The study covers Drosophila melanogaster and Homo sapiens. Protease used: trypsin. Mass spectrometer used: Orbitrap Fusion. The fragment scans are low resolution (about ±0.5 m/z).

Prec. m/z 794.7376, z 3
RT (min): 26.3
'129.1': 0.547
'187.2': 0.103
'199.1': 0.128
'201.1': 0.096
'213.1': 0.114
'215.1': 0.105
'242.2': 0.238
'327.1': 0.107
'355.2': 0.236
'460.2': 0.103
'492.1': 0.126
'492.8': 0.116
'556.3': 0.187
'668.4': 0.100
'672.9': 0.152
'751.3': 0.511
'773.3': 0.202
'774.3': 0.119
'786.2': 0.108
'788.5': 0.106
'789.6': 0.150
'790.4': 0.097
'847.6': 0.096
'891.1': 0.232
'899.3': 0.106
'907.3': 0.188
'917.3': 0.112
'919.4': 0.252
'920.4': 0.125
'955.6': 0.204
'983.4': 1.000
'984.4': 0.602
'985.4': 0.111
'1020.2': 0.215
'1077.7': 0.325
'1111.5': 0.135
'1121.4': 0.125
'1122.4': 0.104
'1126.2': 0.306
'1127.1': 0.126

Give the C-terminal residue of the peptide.
Arginine [R].

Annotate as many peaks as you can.
y4 = 460.2; y8 = 773.3; y10 = 983.4; y10^2 = 492.1; y11 = 1111.5; y11^2 = 556.3; y16^2 = 847.6; y17^2 = 891.1; y18^2 = 955.6; y19^2 = 1020.2; y20^2 = 1077.7; y21^2 = 1126.2; y21^3 = 751.3; b8 = 917.3; b7-18 = 786.2; b8-18 = 899.3; a2 = 201.1; y8 isotope = 774.3; y10 isotope = 984.4

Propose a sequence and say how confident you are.
MPDEESDLLQIKPLGAGQEVGR
How sure: high
Other possibilities: none

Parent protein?
Cleavage and polyadenylation specificity factor 73 (Cpsf73, Q9VE51, Drosophila melanogaster), residues 10 to 31.

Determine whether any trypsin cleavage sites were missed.
Count: 0.

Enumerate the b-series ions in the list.
b8.

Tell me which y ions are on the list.
y4, y8, y10, y11, y16, y17, y18, y19, y20 and y21.